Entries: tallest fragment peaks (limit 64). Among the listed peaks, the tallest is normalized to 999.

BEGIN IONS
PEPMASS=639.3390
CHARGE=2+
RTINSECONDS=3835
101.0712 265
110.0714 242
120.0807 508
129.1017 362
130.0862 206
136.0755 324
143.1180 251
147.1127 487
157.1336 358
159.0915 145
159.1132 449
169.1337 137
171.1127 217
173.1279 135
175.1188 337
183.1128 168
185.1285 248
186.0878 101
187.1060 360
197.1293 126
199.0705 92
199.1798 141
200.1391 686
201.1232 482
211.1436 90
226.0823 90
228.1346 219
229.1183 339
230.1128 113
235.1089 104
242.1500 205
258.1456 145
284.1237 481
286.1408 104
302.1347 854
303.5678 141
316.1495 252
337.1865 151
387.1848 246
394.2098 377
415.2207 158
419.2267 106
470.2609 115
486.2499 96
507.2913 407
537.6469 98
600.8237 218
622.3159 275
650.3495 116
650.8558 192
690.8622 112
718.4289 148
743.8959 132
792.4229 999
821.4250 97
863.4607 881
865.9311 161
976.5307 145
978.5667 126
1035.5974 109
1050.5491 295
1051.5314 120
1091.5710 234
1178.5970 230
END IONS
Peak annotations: y7 792.4229, y8 863.4607, b3 302.1347, y1 147.1127, internal-DL-CO 201.1232, b3-H2O 284.1237, a2 159.1132, y4 507.2913, y3 394.2098, y1-H2O 129.1017, b2 187.1060, internal-LA-CO 157.1336, internal-DL 229.1183, y5 622.3159, internal-SDL 316.1495, internal-GL-CO 143.1180, internal-LA 185.1285, internal-SDLA 387.1848, y10 1091.5710, y11 1178.5970, internal-GL 171.1127, y1-NH3 130.0862, internal-LAG 242.1500, b4 415.2207, y2 337.1865, y9 976.5307, immonium W 159.0915, internal-GLD 286.1408, b5 486.2499
Sequences that fit:
1. VSDLAGLDIGW[Trp->Kynurenin]K (fairly confident, 90%)
PTMs: oxidation to kynurenine on W11
Chemical formula: C57H92N14O19
Share of listed intensity explained: 61%
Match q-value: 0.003
Protein: Peroxisomal bifunctional enzyme (EHHADH, A0AAA9SND8)
Protein positions: 521-532
Protein's organism: Bos taurus
Neutral mass: 1276.663 Da
Order not shown by the fragments: G6-L7

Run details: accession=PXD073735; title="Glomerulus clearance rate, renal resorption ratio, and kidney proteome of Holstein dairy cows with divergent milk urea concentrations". Origin (species): Bos taurus. Recorded for this sample: strain: German Holstein; material: kidney cortex and medulla; medium: total mixed ration, 15% crude protein. For digestion, trypsin was used. The mass spectrometer used for acquisition was Q Exactive HF.